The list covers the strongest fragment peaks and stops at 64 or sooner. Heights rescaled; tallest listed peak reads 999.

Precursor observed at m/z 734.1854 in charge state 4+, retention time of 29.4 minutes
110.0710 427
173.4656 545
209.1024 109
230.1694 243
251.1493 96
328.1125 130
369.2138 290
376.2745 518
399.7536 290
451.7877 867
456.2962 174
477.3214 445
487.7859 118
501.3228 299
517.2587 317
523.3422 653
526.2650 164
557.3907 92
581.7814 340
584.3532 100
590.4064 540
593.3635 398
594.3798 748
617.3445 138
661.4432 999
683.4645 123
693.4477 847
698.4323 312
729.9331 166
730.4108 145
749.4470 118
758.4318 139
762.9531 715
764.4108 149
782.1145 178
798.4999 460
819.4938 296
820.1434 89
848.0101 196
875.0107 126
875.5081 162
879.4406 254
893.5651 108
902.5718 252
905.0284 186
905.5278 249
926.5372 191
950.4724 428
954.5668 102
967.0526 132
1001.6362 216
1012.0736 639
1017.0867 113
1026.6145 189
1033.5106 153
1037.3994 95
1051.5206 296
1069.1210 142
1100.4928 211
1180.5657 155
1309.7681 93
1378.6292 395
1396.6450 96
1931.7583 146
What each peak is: y1 (376.2745), y2 (477.3214), y3 (590.4064), y4 (661.4432), y5 (798.4999), y5++ (399.7536), y6++ (456.2962), y7 (1026.6145), y14++ (875.0107), y16++ (967.0526), b4 (902.5718), b4++ (451.7877), b5 (1001.6362), b5++ (501.3228), b7++ (593.3635), b9++ (698.4323), b10++ (762.9531), b11++ (819.4938), b12++ (848.0101), b13++ (905.0284), b14++ (954.5668), b15++ (1012.0736), b17+++ (758.4318), b18+++ (782.1145), b7-H2O++ (584.3532), parent-NH3++++ (729.9331), internal HA (209.1024), internal IH (251.1493), imm. H (110.0710), whole tag (230.1694), y14++ isotope (875.5081), b13++ isotope (905.5278)
Top candidate: (tmt)-SK(tmt)IDVPSPLELGNVDIHALTK(tmt)
Estimated confidence: 0.99
Modified residues: a TMT 6/10/11-plex tag on the N-terminus, a TMT 6/10/11-plex tag on K2 and a TMT 6/10/11-plex tag on K21; Share of listed intensity explained: 56%; Cleavages seen: 15 of 20; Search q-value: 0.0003; From protein: ARID domain-containing protein (CTHT_0020070, G0S385); Protein positions: 775-795; Organism: Chaetomium thermophilum; Precursor neutral mass: 2932.712 Da; Order taken from the database: S1-D4, P6-S7, P8-L9
Further peaks fit a co-eluting peptide: (tmt)-QATSFDATEESIVAFK(tmt), 3+, precursor 734.73. Ions: y2 (523.3422), y3 (594.3798), b4 (617.3445), y4 (693.4477), b5 (764.4108), b6 (879.4406), y6 (893.5651), b7 (950.4724), b8 (1051.5206), b9 (1180.5657), b11 (1396.6450)

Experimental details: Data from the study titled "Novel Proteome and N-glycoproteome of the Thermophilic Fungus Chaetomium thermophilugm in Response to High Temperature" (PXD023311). Sampled organism(s): Thermochaetoides thermophila. The study asks how the thermophilic fungus Chaetomium thermophilum adapts to high temperature. Mycelia grown for 3 days at the minimum, optimum and maximum growth temperatures (30, 50 and 55 °C) were compared by TMT-labelled quantitative proteomics and HILIC-enriched N-glycoproteomics. Sample conditions: strain: CGMCC 3.17990; material: mycelium; medium: CCM medium; time: 3 days growth; temperature: 30, 50 and 55 °C mixed in one TMT set; fraction: 13. The proteins underwent trypsin digestion. Instrument = Q Exactive Plus; fragmentation = HCD.